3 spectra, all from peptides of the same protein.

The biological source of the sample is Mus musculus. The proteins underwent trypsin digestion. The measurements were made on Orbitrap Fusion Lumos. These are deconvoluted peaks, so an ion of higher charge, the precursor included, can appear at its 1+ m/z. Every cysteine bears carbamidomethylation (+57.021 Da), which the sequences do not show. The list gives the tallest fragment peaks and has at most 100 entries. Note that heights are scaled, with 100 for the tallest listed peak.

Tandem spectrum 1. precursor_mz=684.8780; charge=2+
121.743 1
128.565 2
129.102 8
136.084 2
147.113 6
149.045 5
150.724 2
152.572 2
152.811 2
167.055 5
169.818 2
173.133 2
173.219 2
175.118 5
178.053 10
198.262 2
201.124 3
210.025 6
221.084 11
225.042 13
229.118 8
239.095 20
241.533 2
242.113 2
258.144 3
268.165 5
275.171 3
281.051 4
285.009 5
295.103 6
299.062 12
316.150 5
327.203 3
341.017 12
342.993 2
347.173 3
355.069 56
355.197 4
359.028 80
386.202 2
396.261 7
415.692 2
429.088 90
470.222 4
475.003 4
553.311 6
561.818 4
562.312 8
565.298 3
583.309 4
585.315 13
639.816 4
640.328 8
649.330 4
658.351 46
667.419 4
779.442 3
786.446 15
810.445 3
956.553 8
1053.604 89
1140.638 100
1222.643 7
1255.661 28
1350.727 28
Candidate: IDSPGLKPASQQK
Confidence: firm, 99%
Identified fragments: 147.11: y1 +K; 275.17: y2 +Q; 658.35: y6; 786.45: y7 +K; 956.55: y9 +GL; 1053.60: y10 +P; 1140.64: y11 +S; 1255.66: y12 +D; 229.12: b2 +ID; 316.15: b3 +S; 470.22: b5 +PG; 583.31: b6 +L; 1222.64: b12; 129.10: y1-H2O; 258.14: y2-NH3; 386.20: y3-NH3; 561.82: y11-H2O++; 562.31: y11-NH3++; 565.30: b6-H2O; 201.12: a2; 242.11: internal-SPG; 268.17: internal-PGL; 355.20: internal-SPGL; 396.26: internal-PGLK

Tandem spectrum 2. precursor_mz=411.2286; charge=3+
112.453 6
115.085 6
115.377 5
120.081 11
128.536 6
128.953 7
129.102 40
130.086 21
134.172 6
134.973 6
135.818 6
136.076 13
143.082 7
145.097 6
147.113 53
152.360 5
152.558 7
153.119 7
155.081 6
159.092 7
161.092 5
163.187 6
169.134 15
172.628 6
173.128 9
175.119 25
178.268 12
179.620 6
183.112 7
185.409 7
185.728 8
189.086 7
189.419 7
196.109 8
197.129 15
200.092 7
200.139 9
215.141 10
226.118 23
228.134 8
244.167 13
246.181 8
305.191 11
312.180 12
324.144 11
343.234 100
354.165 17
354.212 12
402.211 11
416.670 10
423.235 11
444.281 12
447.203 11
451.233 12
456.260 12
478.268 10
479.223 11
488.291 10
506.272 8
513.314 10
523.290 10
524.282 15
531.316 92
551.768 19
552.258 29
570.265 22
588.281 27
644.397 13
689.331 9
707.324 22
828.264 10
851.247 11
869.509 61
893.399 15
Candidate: M(ox)SKPGAISTPVK
Confidence: firm, 99%
Identified fragments: 147.11: y1 +K; 246.18: y2 +V; 343.23: y3 +P; 444.28: y4 +T; 531.32: y5 +S; 644.40: y6 +I; 869.51: y9 +PGA; 588.28: b6; 129.10: y1-H2O; 130.09: y1-NH3; 524.28: b6-CH4SO; 570.27: b6-H2O; 226.12: internal-PGA; 354.21: internal-KPGA

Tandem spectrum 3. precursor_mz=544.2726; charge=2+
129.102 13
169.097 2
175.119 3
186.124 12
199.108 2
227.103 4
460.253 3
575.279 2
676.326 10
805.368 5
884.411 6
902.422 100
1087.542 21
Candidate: GKPETDAVDR
Confidence: firm, 99%
Identified fragments: 175.12: y1 +R; 460.25: y4 +AVD; 575.28: y5 +D; 676.33: y6 +T; 805.37: y7 +E; 902.42: y8 +P; 186.12: b2 +GK; 884.41: y8-H2O; 169.10: b2-NH3; 1087.54: precursor; 199.11: internal-PE-CO; 227.10: internal-PE

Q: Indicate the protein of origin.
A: Tight junction protein 1 (Tjp1, P39447).